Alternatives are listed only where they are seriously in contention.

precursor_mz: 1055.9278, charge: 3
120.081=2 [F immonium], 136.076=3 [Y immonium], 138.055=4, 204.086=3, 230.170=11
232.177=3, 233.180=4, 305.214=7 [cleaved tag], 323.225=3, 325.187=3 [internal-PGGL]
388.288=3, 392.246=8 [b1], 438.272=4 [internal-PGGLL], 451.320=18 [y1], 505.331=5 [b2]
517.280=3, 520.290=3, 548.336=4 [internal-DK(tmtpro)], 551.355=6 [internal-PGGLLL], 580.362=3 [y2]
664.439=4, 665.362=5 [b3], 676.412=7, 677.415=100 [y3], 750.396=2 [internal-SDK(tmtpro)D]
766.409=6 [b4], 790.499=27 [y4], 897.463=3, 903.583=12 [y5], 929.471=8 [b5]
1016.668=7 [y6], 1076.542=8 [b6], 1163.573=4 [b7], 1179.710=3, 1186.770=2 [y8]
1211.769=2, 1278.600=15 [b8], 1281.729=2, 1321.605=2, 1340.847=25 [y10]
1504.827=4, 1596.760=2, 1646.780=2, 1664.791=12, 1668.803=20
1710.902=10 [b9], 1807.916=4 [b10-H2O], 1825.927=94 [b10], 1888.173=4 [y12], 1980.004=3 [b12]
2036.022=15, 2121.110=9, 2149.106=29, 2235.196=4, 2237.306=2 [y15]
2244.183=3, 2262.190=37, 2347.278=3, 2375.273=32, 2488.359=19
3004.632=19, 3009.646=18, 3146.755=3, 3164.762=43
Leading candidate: (tmtpro)-SLC(cam)TYFSDK(tmtpro)DPGGLLLLPEK(tmtpro) (almost certain, 99%)
Precursor mass error: +0.1 ppm; Explained intensity: 55%; Bond coverage: 17 of 19; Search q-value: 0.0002; Precursor neutral mass: 3164.762 Da; Order not fixed by the main ion series: P11-G12, G13-L14

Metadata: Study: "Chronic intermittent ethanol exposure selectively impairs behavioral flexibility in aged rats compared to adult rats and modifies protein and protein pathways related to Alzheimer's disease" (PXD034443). Organism of origin: Rattus norvegicus. The sample: material: hippocampus; time: young adult (8 weeks old at start); tmt mix: ethanol gavage and water gavage rats; fraction: 12. The peptides result from digestion with trypsin. Measured on Q Exactive HF.